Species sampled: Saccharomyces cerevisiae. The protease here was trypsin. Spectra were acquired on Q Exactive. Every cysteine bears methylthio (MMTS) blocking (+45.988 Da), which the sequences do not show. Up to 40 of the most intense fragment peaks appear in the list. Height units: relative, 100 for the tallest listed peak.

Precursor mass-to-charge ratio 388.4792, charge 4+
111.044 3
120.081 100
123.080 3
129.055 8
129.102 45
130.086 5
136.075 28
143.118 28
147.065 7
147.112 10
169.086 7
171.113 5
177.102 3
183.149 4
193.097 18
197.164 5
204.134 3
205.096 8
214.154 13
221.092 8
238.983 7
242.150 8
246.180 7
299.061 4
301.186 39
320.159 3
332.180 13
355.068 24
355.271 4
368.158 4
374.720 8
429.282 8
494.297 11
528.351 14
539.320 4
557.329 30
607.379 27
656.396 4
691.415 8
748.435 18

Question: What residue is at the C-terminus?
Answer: K, lysine.

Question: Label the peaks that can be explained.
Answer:
Imm-F: 120.081
y1-H2O: 129.102
y3: 301.186
b5: 557.329
Imm-Y: 136.075
internal GY-CO: 193.097
y7: 748.435
y5: 528.351
y1: 147.112
y4: 429.282
y7^2+: 374.720
y6: 691.415
internal FG: 205.096
internal GY: 221.092
y1-NH3: 130.086
b3: 355.271
b6: 656.396
b5-H2O: 539.320
internal FGY: 368.158
y2: 204.134
internal FG-CO: 177.102
internal GYV: 320.159

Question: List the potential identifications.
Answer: KLLSDVFGYVKPGK, 99%

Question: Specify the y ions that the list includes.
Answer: y1, y2, y3, y4, y5, y6 and y7.

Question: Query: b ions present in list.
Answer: b3, b5 and b6.